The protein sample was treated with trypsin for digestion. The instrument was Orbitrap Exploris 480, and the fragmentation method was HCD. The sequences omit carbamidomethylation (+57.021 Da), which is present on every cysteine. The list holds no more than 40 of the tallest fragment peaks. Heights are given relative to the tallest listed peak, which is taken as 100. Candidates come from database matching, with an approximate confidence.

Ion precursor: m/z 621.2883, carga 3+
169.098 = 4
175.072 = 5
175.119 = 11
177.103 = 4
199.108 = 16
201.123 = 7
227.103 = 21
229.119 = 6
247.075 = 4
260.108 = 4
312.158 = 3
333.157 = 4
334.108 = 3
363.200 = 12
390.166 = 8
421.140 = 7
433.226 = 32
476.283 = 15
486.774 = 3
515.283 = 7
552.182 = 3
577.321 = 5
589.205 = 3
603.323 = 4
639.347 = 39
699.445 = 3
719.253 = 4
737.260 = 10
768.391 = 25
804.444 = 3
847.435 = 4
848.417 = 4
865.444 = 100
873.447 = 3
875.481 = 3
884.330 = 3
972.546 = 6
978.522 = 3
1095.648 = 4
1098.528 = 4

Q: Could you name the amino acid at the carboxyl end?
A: That is arginine (R).

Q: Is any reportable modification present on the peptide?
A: The answer is no.

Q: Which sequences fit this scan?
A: SSMDMQGFIPEYLSTR (99%)

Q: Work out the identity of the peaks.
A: 175.072 b2, 175.119 y1, 199.108 int. PE-CO, 201.123 int. LS, 227.103 int. PE, 247.075 int. MD, 260.108 int. MQ, 333.157 int. QGF, 334.108 int. SMD, 363.200 y3, 390.166 int. PEY, 421.140 b4, 433.226 y7^2, 476.283 y4, 552.182 b5, 639.347 y5, 719.253 b7-H2O, 737.260 b7, 768.391 y6, 847.435 y7-H2O, 848.417 y7-NH3, 865.444 y7, 884.330 b8, 978.522 y8
Probably co-isolated: VETGVLKPGTIVVFAPANITTEVK (4+, m/z 621.61): 229.119 b2, 577.321 y5, 804.444 y7, 875.481 y8, 1095.648 b11